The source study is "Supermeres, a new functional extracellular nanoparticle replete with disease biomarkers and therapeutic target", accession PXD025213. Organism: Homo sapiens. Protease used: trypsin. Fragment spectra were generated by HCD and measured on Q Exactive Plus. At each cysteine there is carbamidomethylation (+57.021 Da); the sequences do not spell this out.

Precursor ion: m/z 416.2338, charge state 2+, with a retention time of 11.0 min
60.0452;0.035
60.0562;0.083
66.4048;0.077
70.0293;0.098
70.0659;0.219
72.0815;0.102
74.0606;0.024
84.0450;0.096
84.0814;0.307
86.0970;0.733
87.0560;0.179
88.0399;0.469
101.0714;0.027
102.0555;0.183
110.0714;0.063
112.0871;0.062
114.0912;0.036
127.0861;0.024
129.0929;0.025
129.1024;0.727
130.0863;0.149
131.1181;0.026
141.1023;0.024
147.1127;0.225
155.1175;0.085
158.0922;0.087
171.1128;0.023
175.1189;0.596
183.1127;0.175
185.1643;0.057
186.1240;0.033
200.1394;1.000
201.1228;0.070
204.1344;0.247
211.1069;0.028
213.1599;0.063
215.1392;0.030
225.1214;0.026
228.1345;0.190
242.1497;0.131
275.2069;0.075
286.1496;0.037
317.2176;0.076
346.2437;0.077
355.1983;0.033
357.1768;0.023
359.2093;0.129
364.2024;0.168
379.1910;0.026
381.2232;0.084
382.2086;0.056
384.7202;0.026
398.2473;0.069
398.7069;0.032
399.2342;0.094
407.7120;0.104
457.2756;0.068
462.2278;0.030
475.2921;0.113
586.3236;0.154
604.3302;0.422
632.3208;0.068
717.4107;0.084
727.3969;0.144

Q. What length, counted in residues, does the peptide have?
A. Residue count: 7.

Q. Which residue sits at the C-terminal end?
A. Lysine, written K.

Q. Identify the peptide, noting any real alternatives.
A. NLEEAKK [99%]

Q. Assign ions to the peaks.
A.
mz,ion
84.0450,imm. E-H2O
84.0814,imm. K-NH3
86.0970,imm. L/I
87.0560,a1
102.0555,imm. E
129.1024,y1-H2O
130.0863,y1-NH3
147.1127,y1
200.1394,a2
211.1069,b2-NH3
228.1345,b2
275.2069,y2
346.2437,y3
357.1768,b3
359.2093,y6^2+
407.7120,precursor-NH3^2+
457.2756,y4-H2O
475.2921,y4
586.3236,y5-H2O
604.3302,y5
717.4107,y6

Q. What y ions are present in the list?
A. y1, y2, y3, y4, y5 and y6.